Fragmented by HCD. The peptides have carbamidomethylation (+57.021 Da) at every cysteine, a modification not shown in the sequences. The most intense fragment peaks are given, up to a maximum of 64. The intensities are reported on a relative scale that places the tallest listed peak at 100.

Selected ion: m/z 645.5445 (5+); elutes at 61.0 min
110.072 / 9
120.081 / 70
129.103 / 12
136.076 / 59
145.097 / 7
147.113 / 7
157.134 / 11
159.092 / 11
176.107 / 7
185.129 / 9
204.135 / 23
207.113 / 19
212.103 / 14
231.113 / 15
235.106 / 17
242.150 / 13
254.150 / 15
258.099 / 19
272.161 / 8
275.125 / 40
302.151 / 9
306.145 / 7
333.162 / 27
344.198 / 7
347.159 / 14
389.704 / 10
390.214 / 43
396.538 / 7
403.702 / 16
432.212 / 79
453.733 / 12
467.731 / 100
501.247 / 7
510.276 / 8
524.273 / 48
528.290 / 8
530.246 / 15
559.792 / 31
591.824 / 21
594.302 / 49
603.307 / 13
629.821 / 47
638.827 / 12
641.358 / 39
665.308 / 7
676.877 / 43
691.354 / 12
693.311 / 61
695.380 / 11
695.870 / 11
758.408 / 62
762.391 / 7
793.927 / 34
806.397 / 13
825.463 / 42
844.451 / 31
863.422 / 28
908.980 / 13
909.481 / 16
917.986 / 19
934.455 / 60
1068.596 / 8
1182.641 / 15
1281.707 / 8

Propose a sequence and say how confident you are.
- HHPTGYLGALASALFTAYAVNSRPPLQWGK, 99%

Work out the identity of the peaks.
110.072 is H immonium; 120.081 is F immonium; 129.103 is y1-H2O+; 136.076 is Y immonium; 147.113 is y1+; 157.134 is int(AL-CO); 159.092 is W immonium; 185.129 is int(AL); 204.135 is y2+; 207.113 is int(AY-CO); 235.106 is int(AY); 242.150 is int(LQ); 254.150 is int(LAS-H2O); 272.161 is int(LAS); 275.125 is b2+; 306.145 is int(AYA); 347.159 is b6++; 390.214 is y3+; 403.702 is b7++; 432.212 is b8++; 467.731 is b9++; 501.247 is y4-NH3+; 524.273 is b10++; 530.246 is b5+; 559.792 is b11++; 591.824 is y10++; 594.302 is b12-H2O++; 603.307 is b12++; 629.821 is b13-H2O++; 638.827 is b13++; 641.358 is y11++; 676.877 is y12++; 693.311 is b6+; 758.408 is y13++; 793.927 is y14++; 806.397 is b7+; 825.463 is y7+; 844.451 is y15++; 863.422 is b8+; 908.980 is y16-H2O++; 909.481 is y16-H2O++ 13C; 917.986 is y16++; 934.455 is b9+; 1068.596 is y9+; 1182.641 is y10+; 1281.707 is y11+

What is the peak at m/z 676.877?
Peak m/z 676.877 -> y12++: the last 12 residues (AVNSRPPLQWGK), charge 2+.

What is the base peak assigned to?
That peak, m/z 467.731, is b9++: the first 9 residues (HHPTGYLGA), charge 2+.

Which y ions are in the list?
y1, y2, y3, y7, y9, y10, y11, y12, y13, y14, y15 and y16.